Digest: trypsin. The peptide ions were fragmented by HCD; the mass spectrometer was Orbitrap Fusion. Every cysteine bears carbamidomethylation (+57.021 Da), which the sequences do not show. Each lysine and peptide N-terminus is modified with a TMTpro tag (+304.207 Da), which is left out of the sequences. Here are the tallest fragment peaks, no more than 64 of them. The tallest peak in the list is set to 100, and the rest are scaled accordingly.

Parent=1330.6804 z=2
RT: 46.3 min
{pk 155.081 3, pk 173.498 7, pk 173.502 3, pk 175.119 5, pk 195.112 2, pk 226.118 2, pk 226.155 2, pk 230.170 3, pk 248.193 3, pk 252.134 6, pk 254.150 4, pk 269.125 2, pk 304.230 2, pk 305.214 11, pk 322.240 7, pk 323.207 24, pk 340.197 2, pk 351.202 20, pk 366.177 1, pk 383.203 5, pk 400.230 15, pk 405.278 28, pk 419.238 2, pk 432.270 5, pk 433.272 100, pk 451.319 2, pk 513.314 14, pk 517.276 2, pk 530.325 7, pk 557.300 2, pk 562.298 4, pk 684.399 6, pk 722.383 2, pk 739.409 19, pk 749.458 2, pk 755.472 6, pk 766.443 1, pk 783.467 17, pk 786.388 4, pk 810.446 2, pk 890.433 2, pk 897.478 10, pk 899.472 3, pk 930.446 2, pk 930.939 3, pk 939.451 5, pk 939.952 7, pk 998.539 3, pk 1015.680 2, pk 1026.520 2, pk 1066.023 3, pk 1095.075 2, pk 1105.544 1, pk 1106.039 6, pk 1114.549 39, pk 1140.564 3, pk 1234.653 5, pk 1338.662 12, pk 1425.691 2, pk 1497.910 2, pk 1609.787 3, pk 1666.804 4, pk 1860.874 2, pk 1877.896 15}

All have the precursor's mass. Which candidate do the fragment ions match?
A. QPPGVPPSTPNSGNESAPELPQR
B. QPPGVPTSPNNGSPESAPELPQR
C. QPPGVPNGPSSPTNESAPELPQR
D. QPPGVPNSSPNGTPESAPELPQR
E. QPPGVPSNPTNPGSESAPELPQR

QPPGVPNGPSSPTNESAPELPQR, option C.

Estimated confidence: confident
Annotation: {"PG internal": 155.081, "y1": 175.119, "PP internal": 195.112, "PQ internal": 226.118, "PPG internal": 252.134, "PGV internal": 254.150, "PNG internal": 269.125, "tag ion": 305.214, "PPGV internal": 351.202, "PNGP internal": 366.177, "y3-NH3": 383.203, "y3": 400.230, "a1": 405.278, "b1": 433.272, "y4": 513.314, "b2": 530.325, "PPGVPN internal": 562.298, "b4": 684.399, "y6-NH3": 722.383, "y6": 739.409, "a5": 755.472, "b5-NH3": 766.443, "b5": 783.467, "y7": 810.446, "y8": 897.478, "y18-H2O++": 930.446, "y18-NH3++": 930.939, "y18++": 939.451, "y18++ iso1": 939.952, "y9": 1026.520, "y21++": 1066.023, "y22-H2O++": 1105.544, "y22-NH3++": 1106.039, "y22++": 1114.549, "y10": 1140.564, "y12": 1338.662, "y13": 1425.691, "y15": 1609.787, "y16": 1666.804, "y18-NH3": 1860.874, "y18": 1877.896}